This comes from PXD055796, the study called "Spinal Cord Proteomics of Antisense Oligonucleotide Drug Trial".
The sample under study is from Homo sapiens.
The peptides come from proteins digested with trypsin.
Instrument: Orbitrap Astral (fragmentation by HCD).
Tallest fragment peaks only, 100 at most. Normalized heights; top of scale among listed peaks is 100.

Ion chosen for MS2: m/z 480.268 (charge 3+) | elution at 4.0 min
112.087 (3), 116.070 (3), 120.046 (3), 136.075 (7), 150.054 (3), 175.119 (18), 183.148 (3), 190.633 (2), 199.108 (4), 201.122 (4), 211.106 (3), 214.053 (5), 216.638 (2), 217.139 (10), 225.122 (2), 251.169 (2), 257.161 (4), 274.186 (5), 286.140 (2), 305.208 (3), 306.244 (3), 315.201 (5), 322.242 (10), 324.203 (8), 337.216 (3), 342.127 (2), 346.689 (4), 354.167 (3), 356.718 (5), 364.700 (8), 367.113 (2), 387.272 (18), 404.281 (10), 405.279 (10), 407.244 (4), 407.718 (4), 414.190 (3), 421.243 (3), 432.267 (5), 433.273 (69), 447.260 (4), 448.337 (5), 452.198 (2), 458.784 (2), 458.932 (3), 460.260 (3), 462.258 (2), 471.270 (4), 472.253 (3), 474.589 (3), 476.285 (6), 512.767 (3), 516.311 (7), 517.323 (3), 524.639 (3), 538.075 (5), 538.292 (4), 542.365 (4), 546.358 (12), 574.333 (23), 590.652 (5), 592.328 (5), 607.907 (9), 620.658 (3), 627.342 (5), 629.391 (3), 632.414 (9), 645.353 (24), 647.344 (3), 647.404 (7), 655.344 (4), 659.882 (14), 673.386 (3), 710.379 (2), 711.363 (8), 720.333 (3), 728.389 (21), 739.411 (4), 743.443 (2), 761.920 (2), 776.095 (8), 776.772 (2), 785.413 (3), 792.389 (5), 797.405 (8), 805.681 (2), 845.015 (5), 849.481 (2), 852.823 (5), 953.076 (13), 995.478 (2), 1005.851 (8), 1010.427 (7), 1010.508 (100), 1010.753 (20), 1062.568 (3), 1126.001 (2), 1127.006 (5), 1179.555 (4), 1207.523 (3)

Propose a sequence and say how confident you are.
{"[TMTpro]-QITM[Oxidation]EELVR": 0.99}

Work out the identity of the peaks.
112.087 = imm R-NH3, 175.119 = y1, 257.161 = y2-NH3, 274.186 = y2, 387.272 = y3, 405.279 = a1, 433.273 = b1, 458.932 = parent-CH4SO^3, 474.589 = parent-NH3^3, 516.311 = y4, 546.358 = b2, 627.342 = y5-H2O, 629.391 = b3-H2O, 645.353 = y5, 647.404 = b3, 728.389 = y6-CH4SO, 792.389 = y6

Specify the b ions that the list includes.
b1, b2 and b3.

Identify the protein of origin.
Plectin (PLEC, Q15149), residues 4028 to 4036.

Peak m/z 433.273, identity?
m/z 433.273 is labelled b1, which refers to the first residue (Q), charge 1+.